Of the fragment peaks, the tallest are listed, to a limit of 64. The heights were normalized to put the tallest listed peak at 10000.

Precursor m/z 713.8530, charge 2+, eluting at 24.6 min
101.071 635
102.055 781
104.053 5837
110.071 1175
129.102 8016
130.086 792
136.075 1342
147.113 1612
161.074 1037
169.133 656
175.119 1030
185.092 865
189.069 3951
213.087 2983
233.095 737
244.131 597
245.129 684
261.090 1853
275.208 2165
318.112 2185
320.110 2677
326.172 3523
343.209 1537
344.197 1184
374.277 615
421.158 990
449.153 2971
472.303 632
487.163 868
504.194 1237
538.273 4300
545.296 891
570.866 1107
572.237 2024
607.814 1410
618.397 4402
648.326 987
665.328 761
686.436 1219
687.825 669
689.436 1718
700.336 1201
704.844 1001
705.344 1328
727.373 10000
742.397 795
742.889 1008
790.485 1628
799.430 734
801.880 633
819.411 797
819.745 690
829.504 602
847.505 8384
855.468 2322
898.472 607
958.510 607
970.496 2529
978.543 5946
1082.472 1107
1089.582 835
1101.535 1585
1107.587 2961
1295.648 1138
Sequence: MGMEMGTAPFVKK [0.90]
Calculated monoisotopic mass: 1425.6818 Da
Explained intensity: 56%
Cleavages seen: 11 of 12
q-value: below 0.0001
Neutral mass: 1425.691 Da
Labelled peaks: y1 (147.113), y2 (275.208), y3 (374.277), y5 (618.397), y6 (689.436), y7 (790.485), y8 (847.505), y9 (978.543), y10 (1107.587), y12 (1295.648), y12^2 (648.326), b2 (189.069), b3 (320.110), b4 (449.153), y1-H2O (129.102), y1-NH3 (130.086), y10-H2O (1089.582), y10-H2O^2 (545.296), a2 (161.074), a4 (421.158), p-H2O^2 (704.844), ME-CO internal (233.095), PF internal (245.129), ME internal (261.090), GME internal (318.112), PFV internal (344.197), imm(E) (102.055), imm(M) (104.053), p-H2O^2+i (705.344)

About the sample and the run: The sample was obtained from Akkermansia muciniphila ATCC BAA-835. Conditions of this sample: strain: MucT (ATCC BAA-835); material: cells; medium: basal medium; treatment: vehicle control; time: 21 h. Protein digestion was performed with trypsin. Spectra from Orbitrap Exploris 480, fragmentation method HCD.